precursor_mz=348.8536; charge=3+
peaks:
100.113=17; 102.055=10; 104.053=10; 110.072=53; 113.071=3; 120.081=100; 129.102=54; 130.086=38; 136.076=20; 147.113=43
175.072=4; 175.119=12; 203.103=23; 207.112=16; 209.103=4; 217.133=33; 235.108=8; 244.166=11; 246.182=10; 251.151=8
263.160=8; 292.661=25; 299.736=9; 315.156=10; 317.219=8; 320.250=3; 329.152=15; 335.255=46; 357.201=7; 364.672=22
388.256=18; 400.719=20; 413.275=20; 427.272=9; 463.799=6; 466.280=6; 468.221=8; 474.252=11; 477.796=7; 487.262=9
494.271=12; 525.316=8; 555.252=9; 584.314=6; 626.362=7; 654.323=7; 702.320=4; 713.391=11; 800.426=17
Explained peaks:
147.113: y1+ +K
246.182: y2+ +V
317.219: y3+ +A
388.256: y4+ +A
525.316: y5+ +H
263.160: y5++
626.362: y6+ +T
713.391: y7+ +S
357.201: y7++
800.426: y8+ +S
400.719: y8++
474.252: y9++ +F
329.152: b6++
364.672: b7++ +A
129.102: y1-H2O+
130.086: y1-NH3+
217.133: a2+
175.072: int(SS)
207.112: int(FS-CO)
209.103: int(HA)
235.108: int(FS)
110.072: H immonium
120.081: F immonium
Sequence: PFSSTHAAVK
Confidence in the match: 99%
Runners-up: none
Modified residues: none
Formula: C47H73N13O14
Cleavages seen: 9 of 9
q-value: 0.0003
Protein: Nuclear mitotic apparatus protein 1 (Numa1, E9Q7G0)
Organism: Mus musculus
Precursor neutral mass: 1043.539 Da

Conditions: Organism(s): Mus musculus. Sample details: material: brain. The enzyme used for digestion was trypsin. Spectra were acquired on Q Exactive.